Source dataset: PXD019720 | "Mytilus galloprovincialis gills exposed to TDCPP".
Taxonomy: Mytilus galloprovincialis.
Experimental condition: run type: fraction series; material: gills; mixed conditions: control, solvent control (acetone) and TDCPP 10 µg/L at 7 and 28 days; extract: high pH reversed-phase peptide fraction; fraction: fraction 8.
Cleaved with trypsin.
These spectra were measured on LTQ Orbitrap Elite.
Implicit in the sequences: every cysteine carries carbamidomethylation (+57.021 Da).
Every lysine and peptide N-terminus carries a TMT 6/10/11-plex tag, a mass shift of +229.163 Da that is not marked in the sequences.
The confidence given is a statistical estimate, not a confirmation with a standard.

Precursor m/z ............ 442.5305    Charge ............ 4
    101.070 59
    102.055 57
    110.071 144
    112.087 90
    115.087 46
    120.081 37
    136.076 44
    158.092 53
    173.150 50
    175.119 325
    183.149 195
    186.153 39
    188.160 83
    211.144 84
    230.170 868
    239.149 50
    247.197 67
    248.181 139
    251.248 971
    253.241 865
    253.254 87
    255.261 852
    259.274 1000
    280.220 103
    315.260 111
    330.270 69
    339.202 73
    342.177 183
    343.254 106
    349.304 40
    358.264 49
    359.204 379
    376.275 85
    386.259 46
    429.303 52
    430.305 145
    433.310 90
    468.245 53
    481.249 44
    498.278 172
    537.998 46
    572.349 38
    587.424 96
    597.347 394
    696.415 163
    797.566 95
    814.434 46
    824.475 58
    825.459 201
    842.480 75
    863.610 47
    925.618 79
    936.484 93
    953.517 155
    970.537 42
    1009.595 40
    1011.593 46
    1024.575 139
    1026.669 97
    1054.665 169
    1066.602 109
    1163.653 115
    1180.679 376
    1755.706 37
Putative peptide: KPLQEVVRPSR
Estimated confidence: near certain, 99%
Error: -0.2 ppm; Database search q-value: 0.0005; Protein: Uncharacterized protein (MGAL_10B048345, A0A8B6EE40); Position in protein: 525-535; Protein's organism: Mytilus galloprovincialis; Measured neutral mass: 1766.093 Da; Residues whose order the peaks leave open: P2-L3, V6-R8, P9-S10
Annotated peaks:
    101.070 59 imm. Q
    102.055 57 imm. E
    110.071 144 ?
    112.087 90 imm. R-NH3
    115.087 46 ?
    120.081 37 ?
    136.076 44 ?
    158.092 53 y1-NH3
    173.150 50 ?
    175.119 325 y1
    183.149 195 ?
    186.153 39 ?
    188.160 83 ?
    211.144 84 ?
    230.170 868 cleaved tag
    239.149 50 ?
    247.197 67 ?
    248.181 139 ?
    251.248 971 ?
    253.241 865 ?
    253.254 87 ?
    255.261 852 ?
    259.274 1000 ?
    280.220 103 ?
    315.260 111 ?
    330.270 69 ?
    339.202 73 PLQ internal
    342.177 183 y3-NH3
    343.254 106 ?
    349.304 40 ?
    358.264 49 ?
    359.204 379 y3
    376.275 85 ?
    386.259 46 ?
    429.303 52 ?
    430.305 145 ?
    433.310 90 ?
    468.245 53 PLQE internal
    481.249 44 ?
    498.278 172 y4-NH3
    537.998 46 ?
    572.349 38 ?
    587.424 96 b1
    597.347 394 y5-NH3
    696.415 163 y6-NH3
    797.566 95 b3
    814.434 46 ?
    824.475 58 y7-H2O
    825.459 201 y7-NH3
    842.480 75 y7
    863.610 47 ?
    925.618 79 b4
    936.484 93 ?
    953.517 155 y8-NH3
    970.537 42 y8
    1009.595 40 ?
    1011.593 46 ?
    1024.575 139 ?
    1026.669 97 a5
    1054.665 169 b5
    1066.602 109 y9-NH3
    1163.653 115 y10-NH3
    1180.679 376 y10
    1755.706 37 ?